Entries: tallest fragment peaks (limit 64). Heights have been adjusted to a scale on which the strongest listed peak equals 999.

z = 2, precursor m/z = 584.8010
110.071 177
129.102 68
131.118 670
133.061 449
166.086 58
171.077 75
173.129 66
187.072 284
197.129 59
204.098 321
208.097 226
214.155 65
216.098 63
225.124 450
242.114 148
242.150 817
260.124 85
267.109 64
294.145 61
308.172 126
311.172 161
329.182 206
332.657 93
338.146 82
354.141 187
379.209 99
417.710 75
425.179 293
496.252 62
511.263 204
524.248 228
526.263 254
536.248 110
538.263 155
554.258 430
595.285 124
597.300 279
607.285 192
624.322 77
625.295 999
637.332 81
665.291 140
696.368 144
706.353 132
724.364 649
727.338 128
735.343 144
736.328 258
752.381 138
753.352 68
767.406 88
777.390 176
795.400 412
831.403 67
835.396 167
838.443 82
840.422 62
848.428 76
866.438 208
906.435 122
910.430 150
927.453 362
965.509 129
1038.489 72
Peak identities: y1 +N (133.061); y2 +A (204.098); y5 +HAV (511.263); y7 +SE (727.338); y8 +L (840.422); y9 +S (927.453); b2 +LQ (242.150); b3 +S (329.182); b7 (795.400); b8 +A (866.438); b9 +V (965.509); y2-17 (187.072); y9-17 (910.430); y10-17 (1038.489); b2-17 (225.124); b3-18 (311.172); b7-18 (777.390); b8-18 (848.428); a2 (214.155); a7 (767.406); a8 (838.443); HAV internal (308.172); EHA internal (338.146); SEH internal (354.141); HAVA internal (379.209); SEHA internal (425.179); imm(H) (110.071)
Best match: LQSLSEHAVAN
Reliability: very strong
Theoretical neutral mass: 1167.5884 Da
Matched intensity: 46%
Bonds covered: 8 of 10
Protein's organism: Caenorhabditis elegans

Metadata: This one is from Caenorhabditis elegans. Protease for the digest: chymotrypsin.